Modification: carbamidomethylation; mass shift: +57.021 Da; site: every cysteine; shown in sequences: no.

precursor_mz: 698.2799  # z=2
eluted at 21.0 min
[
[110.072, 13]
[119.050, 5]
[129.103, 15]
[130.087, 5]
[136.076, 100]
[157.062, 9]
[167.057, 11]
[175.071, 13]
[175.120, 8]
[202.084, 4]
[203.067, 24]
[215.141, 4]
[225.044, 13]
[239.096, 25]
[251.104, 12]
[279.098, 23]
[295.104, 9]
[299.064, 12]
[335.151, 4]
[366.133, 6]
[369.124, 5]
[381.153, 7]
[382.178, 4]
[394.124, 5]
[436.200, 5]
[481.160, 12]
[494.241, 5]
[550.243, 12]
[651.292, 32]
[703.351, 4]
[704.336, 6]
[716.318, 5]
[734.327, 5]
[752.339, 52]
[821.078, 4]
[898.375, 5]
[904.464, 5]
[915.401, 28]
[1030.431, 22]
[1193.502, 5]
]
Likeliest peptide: SDYDYTTNTCR
Reliability: 99%
PTMs: only the fixed ones; Calculated monoisotopic mass: 1394.5409 Da; Error: +3.1 ppm; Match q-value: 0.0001; Residues whose order the peaks leave open: S1-D2
Fragment matches: 136.076 [imm(Y)] | 175.071 [a2] | 175.120 [y1] | 203.067 [b2] | 251.104 [internal DY-CO] | 279.098 [internal DY] | 335.151 [y2] | 366.133 [b3] | 394.124 [internal DYD] | 436.200 [y3] | 481.160 [b4] | 550.243 [y4] | 651.292 [y5] | 734.327 [y6-H2O] | 752.339 [y6] | 898.375 [y7-NH3] | 915.401 [y7] | 1030.431 [y8] | 1193.502 [y9]

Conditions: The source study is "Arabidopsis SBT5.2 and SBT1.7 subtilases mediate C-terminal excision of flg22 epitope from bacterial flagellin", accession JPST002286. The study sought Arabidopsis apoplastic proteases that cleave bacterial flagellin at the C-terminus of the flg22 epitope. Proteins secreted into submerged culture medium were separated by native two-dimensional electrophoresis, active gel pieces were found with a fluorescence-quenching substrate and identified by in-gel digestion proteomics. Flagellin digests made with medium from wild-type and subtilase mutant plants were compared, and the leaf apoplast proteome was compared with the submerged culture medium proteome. Experimental condition: organism: Arabidopsis thaliana; strain: Columbia; material: submerged culture medium; genotype: wild type; medium: B5 liquid medium with 1% sucrose; extract: Lys-C/trypsin digest. The enzyme used for digestion was trypsin. The spectra come from Q Exactive, and fragmentation was by HCD.